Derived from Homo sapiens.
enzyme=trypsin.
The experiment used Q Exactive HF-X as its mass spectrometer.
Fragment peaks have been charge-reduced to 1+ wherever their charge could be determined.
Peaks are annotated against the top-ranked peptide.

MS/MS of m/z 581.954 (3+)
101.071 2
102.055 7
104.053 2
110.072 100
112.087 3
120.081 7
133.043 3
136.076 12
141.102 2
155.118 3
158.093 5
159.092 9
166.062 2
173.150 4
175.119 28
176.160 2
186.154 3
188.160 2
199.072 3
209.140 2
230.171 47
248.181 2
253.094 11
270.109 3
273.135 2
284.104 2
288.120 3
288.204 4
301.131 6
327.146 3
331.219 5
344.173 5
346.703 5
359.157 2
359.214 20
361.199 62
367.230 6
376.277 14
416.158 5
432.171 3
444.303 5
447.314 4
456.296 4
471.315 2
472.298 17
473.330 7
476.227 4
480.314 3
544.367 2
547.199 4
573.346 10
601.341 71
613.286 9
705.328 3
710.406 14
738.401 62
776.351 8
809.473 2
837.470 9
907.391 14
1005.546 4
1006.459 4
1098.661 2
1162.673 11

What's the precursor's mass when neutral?
The value is 1742.840 Da, the product of (m/z − 1.00728) and 3.

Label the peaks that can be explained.
102.055 [immonium E]; 104.053 [immonium M]; 110.072 [immonium H]; 112.087 [immonium R-NH3]; 136.076 [immonium Y]; 158.093 [y1-NH3+]; 159.092 [immonium W]; 175.119 [y1+]; 230.171 [cleaved tag]; 253.094 [internal-HD]; 273.135 [internal-YH-CO]; 301.131 [internal-YH]; 331.219 [a1+]; 344.173 [y2-NH3+]; 359.214 [b1+]; 361.199 [y2+]; 416.158 [internal-YHD]; 432.171 [internal-MYH]; 444.303 [a2+]; 472.298 [b2+]; 476.227 [y3+]; 547.199 [internal-MYHD]; 573.346 [a3+]; 601.341 [b3+]; 613.286 [y4+]; 710.406 [a4+]; 738.401 [b4+]; 776.351 [y5+]; 809.473 [a5+]; 837.470 [b5+]; 907.391 [y6+]; 1006.459 [y7+]

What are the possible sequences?
- (+229.16)-EIEHVMYHDWR, 99%

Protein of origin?
Small ribosomal subunit protein mS34 (MRPS34, P82930), residues 130 to 140.